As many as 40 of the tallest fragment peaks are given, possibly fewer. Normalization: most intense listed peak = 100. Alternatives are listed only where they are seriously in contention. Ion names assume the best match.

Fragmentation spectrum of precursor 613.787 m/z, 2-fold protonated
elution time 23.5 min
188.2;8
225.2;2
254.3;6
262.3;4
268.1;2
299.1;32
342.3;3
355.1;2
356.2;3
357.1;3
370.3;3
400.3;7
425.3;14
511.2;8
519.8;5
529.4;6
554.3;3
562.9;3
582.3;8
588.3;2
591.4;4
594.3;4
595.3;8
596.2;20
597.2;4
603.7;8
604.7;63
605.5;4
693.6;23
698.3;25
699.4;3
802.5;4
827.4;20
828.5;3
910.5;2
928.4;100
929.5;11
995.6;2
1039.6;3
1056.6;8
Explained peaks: 928.4 = y8 | 604.7 = precursor-18^2 | 299.1 = b2 | 698.3 = y6 | 827.4 = y7 | 425.3 = y3 | 929.5 = y8 M+1 | 1056.6 = y9 | 400.3 = b3 | 529.4 = b4 | 594.3 = y5-17 | 802.5 = b7 | 262.3 = y2 | 699.4 = y6 M+1 | 1039.6 = y9-17 | 554.3 = y4 | 828.5 = y7 M+1 | 910.5 = y8-18
Proposed peptide: (cam)-LQTESGEYSR (prob. 0.85)
Calculated mass: 1225.5575 Da; Share of listed intensity explained: 70%; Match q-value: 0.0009; From protein: Myosin-1 (Myh1, Q5SX40)

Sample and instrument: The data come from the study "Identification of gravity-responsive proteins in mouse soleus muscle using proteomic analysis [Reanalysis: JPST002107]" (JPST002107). The sample originates from Mus musculus. Protein cleavage by trypsin. These are CID spectra acquired on LTQ Orbitrap Elite. MS2 resolution: low (0.5 m/z tolerance).